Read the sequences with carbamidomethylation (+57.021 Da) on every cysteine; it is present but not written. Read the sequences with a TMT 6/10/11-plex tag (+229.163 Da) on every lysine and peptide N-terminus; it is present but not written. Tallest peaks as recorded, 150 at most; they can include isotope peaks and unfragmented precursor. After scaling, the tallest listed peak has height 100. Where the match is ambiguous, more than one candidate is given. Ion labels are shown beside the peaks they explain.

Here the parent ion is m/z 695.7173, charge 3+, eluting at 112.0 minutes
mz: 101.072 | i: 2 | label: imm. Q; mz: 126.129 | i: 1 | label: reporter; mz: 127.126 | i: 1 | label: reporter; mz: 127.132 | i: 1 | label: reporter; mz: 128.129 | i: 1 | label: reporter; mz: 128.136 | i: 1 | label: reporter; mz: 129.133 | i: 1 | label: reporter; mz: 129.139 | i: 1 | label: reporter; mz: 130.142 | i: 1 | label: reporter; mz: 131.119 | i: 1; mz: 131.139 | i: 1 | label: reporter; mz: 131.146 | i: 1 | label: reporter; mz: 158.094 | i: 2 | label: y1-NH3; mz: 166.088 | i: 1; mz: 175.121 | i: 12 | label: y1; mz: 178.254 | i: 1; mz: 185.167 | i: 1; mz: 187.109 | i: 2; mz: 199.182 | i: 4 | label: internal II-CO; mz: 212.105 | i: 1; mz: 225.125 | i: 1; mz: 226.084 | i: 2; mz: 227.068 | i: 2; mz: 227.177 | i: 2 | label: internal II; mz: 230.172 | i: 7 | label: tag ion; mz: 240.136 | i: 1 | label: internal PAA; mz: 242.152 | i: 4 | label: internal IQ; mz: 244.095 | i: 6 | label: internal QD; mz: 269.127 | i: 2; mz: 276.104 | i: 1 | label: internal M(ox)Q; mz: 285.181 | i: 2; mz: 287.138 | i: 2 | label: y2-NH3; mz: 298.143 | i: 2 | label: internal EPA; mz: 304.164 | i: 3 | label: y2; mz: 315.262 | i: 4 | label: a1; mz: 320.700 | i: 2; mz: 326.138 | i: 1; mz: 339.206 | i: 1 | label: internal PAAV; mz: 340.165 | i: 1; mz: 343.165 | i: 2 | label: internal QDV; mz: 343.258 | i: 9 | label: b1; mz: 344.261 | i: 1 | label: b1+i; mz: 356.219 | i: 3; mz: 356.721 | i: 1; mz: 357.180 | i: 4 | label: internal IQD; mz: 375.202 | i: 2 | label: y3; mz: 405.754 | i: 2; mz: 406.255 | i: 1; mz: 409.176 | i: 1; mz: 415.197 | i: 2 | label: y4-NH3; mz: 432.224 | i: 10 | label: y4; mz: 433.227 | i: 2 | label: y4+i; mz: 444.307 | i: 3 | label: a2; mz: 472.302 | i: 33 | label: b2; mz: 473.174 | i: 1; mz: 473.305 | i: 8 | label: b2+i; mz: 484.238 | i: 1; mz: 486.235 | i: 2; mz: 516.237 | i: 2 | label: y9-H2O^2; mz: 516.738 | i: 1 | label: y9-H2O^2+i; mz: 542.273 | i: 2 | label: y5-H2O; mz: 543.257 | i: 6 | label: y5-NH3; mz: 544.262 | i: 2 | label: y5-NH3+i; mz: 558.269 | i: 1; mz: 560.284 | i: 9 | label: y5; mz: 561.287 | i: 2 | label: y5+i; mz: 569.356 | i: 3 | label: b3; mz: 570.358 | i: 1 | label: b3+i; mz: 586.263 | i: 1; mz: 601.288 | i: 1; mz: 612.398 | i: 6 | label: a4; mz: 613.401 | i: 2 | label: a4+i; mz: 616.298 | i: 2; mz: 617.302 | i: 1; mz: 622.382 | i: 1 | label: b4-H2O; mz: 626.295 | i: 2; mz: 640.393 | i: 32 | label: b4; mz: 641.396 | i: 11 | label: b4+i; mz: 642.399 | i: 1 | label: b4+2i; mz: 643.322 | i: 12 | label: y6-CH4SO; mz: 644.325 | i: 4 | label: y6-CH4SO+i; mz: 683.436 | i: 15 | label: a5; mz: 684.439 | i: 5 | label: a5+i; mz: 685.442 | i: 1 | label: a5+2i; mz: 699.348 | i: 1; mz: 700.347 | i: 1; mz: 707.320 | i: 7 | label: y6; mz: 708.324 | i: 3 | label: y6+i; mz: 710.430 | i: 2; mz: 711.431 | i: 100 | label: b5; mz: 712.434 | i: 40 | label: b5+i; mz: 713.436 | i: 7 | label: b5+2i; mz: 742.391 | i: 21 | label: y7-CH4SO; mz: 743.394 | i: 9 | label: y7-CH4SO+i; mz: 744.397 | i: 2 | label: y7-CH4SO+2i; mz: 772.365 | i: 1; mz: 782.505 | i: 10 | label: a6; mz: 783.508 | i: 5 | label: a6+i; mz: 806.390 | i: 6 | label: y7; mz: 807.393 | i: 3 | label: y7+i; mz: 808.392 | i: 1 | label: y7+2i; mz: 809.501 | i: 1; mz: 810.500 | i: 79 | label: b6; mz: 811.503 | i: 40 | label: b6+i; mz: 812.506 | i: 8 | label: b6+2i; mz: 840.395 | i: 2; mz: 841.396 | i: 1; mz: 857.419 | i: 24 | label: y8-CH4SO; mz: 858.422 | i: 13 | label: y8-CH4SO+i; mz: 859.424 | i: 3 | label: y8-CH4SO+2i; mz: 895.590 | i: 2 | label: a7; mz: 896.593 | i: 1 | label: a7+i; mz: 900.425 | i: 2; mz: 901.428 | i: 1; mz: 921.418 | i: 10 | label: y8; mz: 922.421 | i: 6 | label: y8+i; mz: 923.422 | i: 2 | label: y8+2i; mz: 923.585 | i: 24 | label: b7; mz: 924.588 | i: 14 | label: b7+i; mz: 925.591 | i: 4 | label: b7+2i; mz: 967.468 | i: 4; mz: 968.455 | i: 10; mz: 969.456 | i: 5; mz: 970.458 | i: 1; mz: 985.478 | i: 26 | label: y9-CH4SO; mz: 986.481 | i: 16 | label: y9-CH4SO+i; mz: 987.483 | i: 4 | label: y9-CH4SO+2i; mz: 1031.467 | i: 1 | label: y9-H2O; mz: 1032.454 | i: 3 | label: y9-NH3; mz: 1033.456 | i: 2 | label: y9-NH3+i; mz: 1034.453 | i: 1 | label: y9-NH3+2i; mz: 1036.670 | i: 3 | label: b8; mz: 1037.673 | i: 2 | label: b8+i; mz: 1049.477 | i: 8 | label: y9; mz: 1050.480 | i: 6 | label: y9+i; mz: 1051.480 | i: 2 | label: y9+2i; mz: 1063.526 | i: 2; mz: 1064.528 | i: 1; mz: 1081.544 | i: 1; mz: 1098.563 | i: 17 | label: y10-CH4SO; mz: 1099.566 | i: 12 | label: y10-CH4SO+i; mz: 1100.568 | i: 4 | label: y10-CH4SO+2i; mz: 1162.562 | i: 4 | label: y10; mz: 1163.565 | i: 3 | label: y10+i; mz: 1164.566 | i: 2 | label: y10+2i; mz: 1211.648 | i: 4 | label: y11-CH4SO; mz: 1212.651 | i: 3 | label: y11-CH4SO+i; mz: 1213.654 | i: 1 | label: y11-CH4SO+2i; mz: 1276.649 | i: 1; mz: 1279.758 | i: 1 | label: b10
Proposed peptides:
1) IEPAAVIIQDVM(ox)QGAER [99%]
Modifications: oxidation on M12
Elemental formula: C87[13C]4H154N23[15N]O29S
Monoisotopic mass: 2084.1139 Da
Intensity explained: 92%
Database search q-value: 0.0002
Protein: Probable nitronate monooxygenase (Dhaf_3819, B8FRS5)
Species: Desulfitobacterium hafniense
Stretches of unproven order: none

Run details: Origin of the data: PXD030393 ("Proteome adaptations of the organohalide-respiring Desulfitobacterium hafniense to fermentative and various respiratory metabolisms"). The sample was obtained from Desulfitobacterium hafniense DCB-2. Recorded for this sample: strain: DCB-2; material: cells; extract: OFF-Gel peptide fraction; fraction: 01. Cleaved with trypsin. Instrument = Orbitrap Fusion Lumos; fragmentation = HCD.